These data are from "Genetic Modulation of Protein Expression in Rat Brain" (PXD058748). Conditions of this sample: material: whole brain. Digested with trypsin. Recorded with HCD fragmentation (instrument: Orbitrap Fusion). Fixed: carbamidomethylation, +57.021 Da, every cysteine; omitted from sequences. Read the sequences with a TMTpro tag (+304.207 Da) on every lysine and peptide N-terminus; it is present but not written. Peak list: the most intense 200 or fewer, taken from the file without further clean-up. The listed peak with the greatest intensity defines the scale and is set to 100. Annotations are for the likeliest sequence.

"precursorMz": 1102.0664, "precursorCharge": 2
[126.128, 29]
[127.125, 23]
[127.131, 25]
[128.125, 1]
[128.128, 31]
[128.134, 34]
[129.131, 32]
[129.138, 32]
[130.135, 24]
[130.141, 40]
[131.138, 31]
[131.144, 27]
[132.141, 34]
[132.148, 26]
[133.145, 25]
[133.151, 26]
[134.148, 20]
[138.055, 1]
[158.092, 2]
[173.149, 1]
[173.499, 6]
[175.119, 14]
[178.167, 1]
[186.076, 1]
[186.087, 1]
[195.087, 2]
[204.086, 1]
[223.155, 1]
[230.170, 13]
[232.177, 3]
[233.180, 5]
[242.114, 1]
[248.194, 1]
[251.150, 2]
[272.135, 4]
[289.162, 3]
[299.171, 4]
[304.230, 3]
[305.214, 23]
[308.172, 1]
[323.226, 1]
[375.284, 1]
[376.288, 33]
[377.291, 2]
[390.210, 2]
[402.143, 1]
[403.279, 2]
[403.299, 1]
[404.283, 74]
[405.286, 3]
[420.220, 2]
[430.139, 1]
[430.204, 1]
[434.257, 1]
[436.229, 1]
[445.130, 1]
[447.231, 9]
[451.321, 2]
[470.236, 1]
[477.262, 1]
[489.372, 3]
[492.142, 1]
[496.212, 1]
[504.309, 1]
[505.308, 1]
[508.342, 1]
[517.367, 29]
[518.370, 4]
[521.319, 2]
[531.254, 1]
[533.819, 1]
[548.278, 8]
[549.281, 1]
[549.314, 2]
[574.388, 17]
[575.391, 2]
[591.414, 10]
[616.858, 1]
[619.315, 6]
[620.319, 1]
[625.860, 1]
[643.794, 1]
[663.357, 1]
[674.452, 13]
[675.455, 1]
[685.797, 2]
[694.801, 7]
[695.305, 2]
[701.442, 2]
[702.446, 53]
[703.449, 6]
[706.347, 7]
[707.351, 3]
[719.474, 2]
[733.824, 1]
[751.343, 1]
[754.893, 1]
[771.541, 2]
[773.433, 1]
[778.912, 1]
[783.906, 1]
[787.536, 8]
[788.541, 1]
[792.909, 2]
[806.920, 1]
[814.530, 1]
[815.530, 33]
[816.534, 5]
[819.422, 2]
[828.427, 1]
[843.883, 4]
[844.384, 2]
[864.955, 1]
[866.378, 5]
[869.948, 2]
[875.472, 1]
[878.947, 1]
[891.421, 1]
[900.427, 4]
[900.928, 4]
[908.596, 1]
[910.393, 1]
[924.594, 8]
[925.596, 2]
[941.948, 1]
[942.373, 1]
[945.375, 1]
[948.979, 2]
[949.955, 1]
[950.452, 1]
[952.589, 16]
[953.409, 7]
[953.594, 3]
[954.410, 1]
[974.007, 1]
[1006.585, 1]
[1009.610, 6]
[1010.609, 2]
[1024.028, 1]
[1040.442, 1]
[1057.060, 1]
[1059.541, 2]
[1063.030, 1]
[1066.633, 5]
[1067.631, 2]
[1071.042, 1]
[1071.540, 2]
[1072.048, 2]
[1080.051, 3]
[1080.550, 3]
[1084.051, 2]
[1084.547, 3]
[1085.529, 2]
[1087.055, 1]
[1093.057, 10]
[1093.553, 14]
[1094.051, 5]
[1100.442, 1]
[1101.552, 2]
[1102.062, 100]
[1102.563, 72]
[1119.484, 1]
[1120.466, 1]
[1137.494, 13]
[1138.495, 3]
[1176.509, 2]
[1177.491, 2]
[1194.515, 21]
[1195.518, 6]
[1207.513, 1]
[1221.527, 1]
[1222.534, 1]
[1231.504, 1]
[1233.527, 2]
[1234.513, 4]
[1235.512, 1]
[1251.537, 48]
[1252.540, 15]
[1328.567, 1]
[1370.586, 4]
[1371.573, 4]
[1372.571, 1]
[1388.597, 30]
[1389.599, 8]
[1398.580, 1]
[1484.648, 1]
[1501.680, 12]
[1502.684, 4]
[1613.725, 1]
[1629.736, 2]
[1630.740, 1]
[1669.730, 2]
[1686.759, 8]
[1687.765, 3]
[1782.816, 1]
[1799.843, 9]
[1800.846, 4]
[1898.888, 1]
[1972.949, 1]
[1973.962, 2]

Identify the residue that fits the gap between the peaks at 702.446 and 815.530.
The gap amounts to 113.084; the matching residue is leucine or isoleucine (L/I) at residue mass 113.084.

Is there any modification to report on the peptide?
No, there is none to report.

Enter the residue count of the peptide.
The peptide has 19 residues.

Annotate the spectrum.
175.119 is y1 +R, 289.162 is y2 +N, 390.210 is y3 +T, 447.231 is y4 +G, 548.278 is y5 +T, 619.315 is y6 +A, 706.347 is y7 +S, 866.378 is y8 +C, 953.409 is y9 +S, 1040.442 is y10 +S, 1137.494 is y11 +P, 1194.515 is y12 +G, 1251.537 is y13 +G, 1388.597 is y14 +H, 694.801 is y14(2+), 1501.680 is y15 +L, 751.343 is y15(2+), 1629.736 is y16 +Q, 1686.759 is y17 +G, 843.883 is y17(2+), 1799.843 is y18 +L, 900.427 is y18(2+), 404.283 is b1 +V, 517.367 is b2 +L, 574.388 is b3 +G, 702.446 is b4 +Q, 815.530 is b5 +L, 952.589 is b6 +H, 1009.610 is b7 +G, 1066.633 is b8 +G, 625.860 is b10(2+) +PS, 792.909 is b13(2+) +SCS, 828.427 is b14(2+) +A, 878.947 is b15(2+) +T, 158.092 is y1-NH3, 272.135 is y2-NH3, 430.204 is y4-NH3, 531.254 is y5-NH3, 1119.484 is y11-H2O, 1120.466 is y11-NH3, 1176.509 is y12-H2O, 1177.491 is y12-NH3, 1233.527 is y13-H2O, 1234.513 is y13-NH3, 1370.586 is y14-H2O, 1371.573 is y14-NH3, 685.797 is y14-H2O(2+), 1484.648 is y15-NH3, 1669.730 is y17-NH3, 1782.816 is y18-NH3, 891.421 is y18-H2O(2+), 616.858 is b10-H2O(2+), 783.906 is b13-H2O(2+), 819.422 is b14-H2O(2+), 869.948 is b15-H2O(2+), 948.979 is b17-H2O(2+), 376.288 is a1, 489.372 is a2, 674.452 is a4, 787.536 is a5, 924.594 is a6, 1093.057 is p-H2O(2+), 1093.553 is p-NH3(2+), 1102.062 is p(2+), 186.087 is internal GQ, 195.087 is internal HG, 223.155 is internal LH-CO, 242.114 is internal GPS, 251.150 is internal LH, 299.171 is internal LGQ, 308.172 is internal LHG, 436.229 is internal GQLH, 305.214 is whole tag, 126.128 is tag reporter, 127.125 is tag reporter, 127.131 is tag reporter, 128.125 is tag reporter, 128.128 is tag reporter, 128.134 is tag reporter, 129.131 is tag reporter, 129.138 is tag reporter, 130.135 is tag reporter, 130.141 is tag reporter, 131.138 is tag reporter, 131.144 is tag reporter, 132.141 is tag reporter, 132.148 is tag reporter, 133.145 is tag reporter, 133.151 is tag reporter, 134.148 is tag reporter, 377.291 is a1 M+1, 405.286 is b1 M+1, 518.370 is b2 M+1, 549.281 is y5 M+1, 575.391 is b3 M+1, 620.319 is y6 M+1, 675.455 is a4 M+1, 695.305 is y14(2+) M+1, 703.449 is b4 M+1, 707.351 is y7 M+1, 788.541 is a5 M+1, 816.534 is b5 M+1, 844.384 is y17(2+) M+1, 900.928 is y18(2+) M+1, 925.596 is a6 M+1, 953.594 is b6 M+1, 954.410 is y9 M+1, 1010.609 is b7 M+1, 1067.631 is b8 M+1, 1094.051 is p-NH3(2+) M+1, 1102.563 is p(2+) M+1, 1138.495 is y11 M+1, 1195.518 is y12 M+1, 1235.512 is y13-NH3 M+1, 1252.540 is y13 M+1, 1372.571 is y14-NH3 M+1, 1389.599 is y14 M+1, 1502.684 is y15 M+1, 1630.740 is y16 M+1, 1687.765 is y17 M+1, 1800.846 is y18 M+1

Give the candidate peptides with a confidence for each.
VLGQLHGGPSSCSATGTNR (very strong)